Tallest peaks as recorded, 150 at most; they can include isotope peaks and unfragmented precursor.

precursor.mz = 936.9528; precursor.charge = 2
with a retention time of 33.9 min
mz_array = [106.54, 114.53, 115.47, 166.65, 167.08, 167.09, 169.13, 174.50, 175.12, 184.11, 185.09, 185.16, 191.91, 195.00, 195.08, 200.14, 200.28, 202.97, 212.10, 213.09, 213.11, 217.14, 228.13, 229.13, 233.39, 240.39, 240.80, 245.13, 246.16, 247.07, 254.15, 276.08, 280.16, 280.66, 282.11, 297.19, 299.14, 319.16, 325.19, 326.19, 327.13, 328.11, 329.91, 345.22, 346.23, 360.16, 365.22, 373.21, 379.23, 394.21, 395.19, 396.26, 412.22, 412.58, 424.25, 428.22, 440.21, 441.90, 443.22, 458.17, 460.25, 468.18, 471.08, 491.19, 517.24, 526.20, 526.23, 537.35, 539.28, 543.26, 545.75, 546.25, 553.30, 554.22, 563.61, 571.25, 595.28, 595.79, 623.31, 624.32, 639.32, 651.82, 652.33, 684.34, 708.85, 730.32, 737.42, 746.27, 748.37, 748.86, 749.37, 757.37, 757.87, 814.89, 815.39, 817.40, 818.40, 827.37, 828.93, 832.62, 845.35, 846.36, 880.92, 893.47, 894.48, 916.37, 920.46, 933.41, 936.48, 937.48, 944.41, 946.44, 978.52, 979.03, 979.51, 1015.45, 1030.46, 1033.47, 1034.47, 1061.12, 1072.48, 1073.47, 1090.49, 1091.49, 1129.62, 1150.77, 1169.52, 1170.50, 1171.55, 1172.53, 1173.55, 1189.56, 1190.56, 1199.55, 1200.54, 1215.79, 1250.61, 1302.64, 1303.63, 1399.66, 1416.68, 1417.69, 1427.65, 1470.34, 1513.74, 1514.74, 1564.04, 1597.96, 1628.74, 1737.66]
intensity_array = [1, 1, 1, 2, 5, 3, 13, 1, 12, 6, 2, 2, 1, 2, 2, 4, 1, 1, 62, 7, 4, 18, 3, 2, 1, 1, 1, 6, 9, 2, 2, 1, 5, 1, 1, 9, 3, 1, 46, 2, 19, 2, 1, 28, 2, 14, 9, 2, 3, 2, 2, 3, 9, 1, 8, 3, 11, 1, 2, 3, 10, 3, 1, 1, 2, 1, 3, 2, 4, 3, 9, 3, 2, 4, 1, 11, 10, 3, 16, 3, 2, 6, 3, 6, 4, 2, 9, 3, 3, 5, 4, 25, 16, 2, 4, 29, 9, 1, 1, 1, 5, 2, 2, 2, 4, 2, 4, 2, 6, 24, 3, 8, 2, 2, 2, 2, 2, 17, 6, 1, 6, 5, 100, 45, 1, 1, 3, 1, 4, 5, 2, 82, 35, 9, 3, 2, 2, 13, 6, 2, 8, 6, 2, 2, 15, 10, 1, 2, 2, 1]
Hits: {"IMDPNIVGSEHYDVARG": "99%"}
Monoisotopic mass: 1871.8836 Da
Cleavages seen: 9 of 16
From protein: ATP synthase F(1) complex subunit beta, mitochondrial (ATP5F1B, P06576)
Protein positions: 407-423
Taxon: Homo sapiens
Identified fragments: 184.11 is int(PN-CO); 185.09 is int(DP-CO); 200.14 is int(NI-CO); 212.10 is int(PN); 213.09 is int(DP); 213.11 is int(PN) isotope; 217.14 is a2+; 228.13 is int(NI); 245.13 is b2+; 247.07 is int(MD); 325.19 is int(PNI); 326.19 is int(PNI) isotope; 327.13 is int(DPN); 360.16 is b3+; 424.25 is int(PNIV); 440.21 is int(DPNI); 458.17 is int(MDPN); 517.24 is y9++; 543.26 is a5+; 545.75 is y10++; 546.25 is y10++ isotope; 554.22 is b5-NH3+; 571.25 is b5+; 595.28 is y11++; 595.79 is y11++ isotope; 651.82 is y12++; 652.33 is y12++ isotope; 684.34 is b6+; 708.85 is y13++; 748.37 is y14-H2O++; 748.86 is y14-NH3++; 749.37 is y14-NH3++ isotope; 757.37 is y14++; 757.87 is y14++ isotope; 814.89 is y15++; 817.40 is y7+; 818.40 is y7+ isotope; 946.44 is y8+; 1033.47 is y9+; 1034.47 is y9+ isotope; 1072.48 is y10-H2O+; 1073.47 is y10-H2O+ isotope; 1090.49 is y10+; 1091.49 is y10+ isotope; 1171.55 is y11-H2O+; 1172.53 is y11-NH3+; 1189.56 is y11+; 1190.56 is y11+ isotope; 1302.64 is y12+; 1399.66 is y13-NH3+; 1416.68 is y13+; 1417.69 is y13+ isotope; 1513.74 is y14+; 1514.74 is y14+ isotope

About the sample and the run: The sample derives from Homo sapiens. Recorded for this sample: clinical group: histologically normal; time: adult; material: heart; extract: basic reversed-phase peptide fractionation; method: basic reversed-phase fractionation, LTQ Orbitrap Velos; fraction: 06. Fragmentation technique: HCD.